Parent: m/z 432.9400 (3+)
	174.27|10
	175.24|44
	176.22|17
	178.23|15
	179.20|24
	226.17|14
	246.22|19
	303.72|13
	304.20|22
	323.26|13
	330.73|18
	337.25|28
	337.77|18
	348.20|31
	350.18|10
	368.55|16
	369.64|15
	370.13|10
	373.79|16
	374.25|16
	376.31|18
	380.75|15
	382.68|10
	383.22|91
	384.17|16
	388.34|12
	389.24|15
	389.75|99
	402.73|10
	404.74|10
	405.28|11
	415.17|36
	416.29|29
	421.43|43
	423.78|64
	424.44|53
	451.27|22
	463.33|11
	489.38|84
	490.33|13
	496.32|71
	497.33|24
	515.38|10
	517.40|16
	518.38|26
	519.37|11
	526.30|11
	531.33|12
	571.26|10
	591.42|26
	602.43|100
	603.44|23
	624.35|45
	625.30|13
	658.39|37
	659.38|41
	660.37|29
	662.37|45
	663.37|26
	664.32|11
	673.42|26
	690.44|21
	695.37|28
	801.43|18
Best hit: (+304.21)-ALLAQLHAR
ID confidence: confident
Elemental formula: C52[13C]7H102N16[15N]2O14
Intensity explained: 42%
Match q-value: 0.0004
Protein's organism: Homo sapiens
Measured neutral mass: 1295.798 Da
Order not fixed by the main ion series: none
Annotated peaks: 175.24 [y1], 246.22 [y2], 337.25 [b4++], 348.20 [y6++ or a1], 376.31 [b1], 383.22 [y3], 384.17 [y3 isotope], 404.74 [y7++], 489.38 [b2], 490.33 [b2 isotope], 496.32 [y4], 497.33 [y4 isotope], 526.30 [b7++], 602.43 [b3], 603.44 [b3 isotope], 624.35 [y5], 625.30 [y5 isotope], 673.42 [b4], 695.37 [y6], 801.43 [b5]

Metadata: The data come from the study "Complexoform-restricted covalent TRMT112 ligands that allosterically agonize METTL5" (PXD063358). Material from Homo sapiens was analysed. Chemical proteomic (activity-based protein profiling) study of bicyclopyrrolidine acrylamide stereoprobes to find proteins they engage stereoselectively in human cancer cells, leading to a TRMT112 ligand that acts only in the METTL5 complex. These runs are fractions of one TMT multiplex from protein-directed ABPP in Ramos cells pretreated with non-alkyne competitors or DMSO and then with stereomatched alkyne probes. Conditions of this sample: strain: Ramos; material: cells; extract: streptavidin enrichment of probe-labelled proteins (protein-directed ABPP); method: TMT multiplex, MS3, Orbitrap; multiplexed conditions: DMSO or competitors FWG-1A, FWG-1B, FWG-2A, FWG-2B (50 µM, 3 h) followed by alkyne probes FWG-3A, FWG-3B, FWG-4A, FWG-4B (10 µM, 1 h); fraction: 10. Protease used: trypsin. The data were collected using CID fragmentation. Fragment masses are of low resolution, good to about 0.5 m/z.